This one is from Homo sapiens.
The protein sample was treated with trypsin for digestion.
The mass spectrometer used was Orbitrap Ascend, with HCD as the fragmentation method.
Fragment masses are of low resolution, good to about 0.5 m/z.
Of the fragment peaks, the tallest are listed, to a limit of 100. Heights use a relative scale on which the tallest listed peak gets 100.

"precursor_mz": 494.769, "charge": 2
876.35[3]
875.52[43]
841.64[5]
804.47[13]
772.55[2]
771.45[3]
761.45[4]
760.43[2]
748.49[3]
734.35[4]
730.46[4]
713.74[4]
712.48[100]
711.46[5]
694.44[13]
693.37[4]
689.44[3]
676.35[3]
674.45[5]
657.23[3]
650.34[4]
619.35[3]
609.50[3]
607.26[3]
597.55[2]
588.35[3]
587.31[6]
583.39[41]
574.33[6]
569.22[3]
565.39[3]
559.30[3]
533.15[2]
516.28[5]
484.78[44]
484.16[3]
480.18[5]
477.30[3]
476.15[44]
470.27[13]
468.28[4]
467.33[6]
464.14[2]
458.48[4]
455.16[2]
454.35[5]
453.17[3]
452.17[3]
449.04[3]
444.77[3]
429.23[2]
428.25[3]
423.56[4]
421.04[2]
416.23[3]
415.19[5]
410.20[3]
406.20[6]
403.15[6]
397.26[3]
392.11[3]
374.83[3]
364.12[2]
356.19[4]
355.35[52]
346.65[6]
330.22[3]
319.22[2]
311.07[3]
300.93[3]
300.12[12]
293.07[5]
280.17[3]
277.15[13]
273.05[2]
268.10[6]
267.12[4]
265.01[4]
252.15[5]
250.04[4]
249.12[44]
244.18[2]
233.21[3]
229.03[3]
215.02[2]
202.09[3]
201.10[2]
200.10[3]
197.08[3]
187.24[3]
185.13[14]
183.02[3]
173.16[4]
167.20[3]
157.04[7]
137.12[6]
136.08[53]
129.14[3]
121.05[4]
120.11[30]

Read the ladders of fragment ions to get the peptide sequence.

Precursor m/z 494.769 at 2+ works out to 987.523 Da neutral mass.

From a start of water plus a proton (19.018), the y ions read from the C-terminal end:
y ion 185.13: +166.11 = a gap, left open
y ion 355.35: +170.22 = a mass that would fit A + V, or G + L/I
y ion 470.27: +114.92 = D
y ion 583.39: +113.12 = L/I
y ion 712.48: +129.09 = E
y ion 875.52: +163.04 = Y
From the last y ion to the intact peptide (MH+): 113.01 = L/I

b series, reading in from the N-terminus, initial value a proton (1.007):
b2 277.15: +276.14 = a mass that would fit E + F, or E + M(+15.99), or L/I + Y
b3 406.20: +129.05 = E
b ion 804.47: +398.27 = a gap, left open
Remaining mass between the last b ion and MH+ - H2O: 166.05 = a gap, left open

What the steps support is LYELD[170.22][166.11]; they leave the rest open. I and L are not distinguished.

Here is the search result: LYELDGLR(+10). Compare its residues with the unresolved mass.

170.22: GL, 170.106 by calculation
166.11: R(+10), 166.109 by calculation
The peptide's calculated mass is 987.526 Da.

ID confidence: very high, 99%
Peak assignments: 185.13: y1; 355.35: y3; 470.27: y4; 583.39: y5; 712.48: y6; 875.52: y7; 277.15: b2; 406.20: b3; 804.47: b7; 167.20: y1-H2O; 565.39: y5-H2O; 694.44: y6-H2O; 249.12: a2; 136.08: imm Y; 356.19: y3 isotope; 876.35: y7 isotope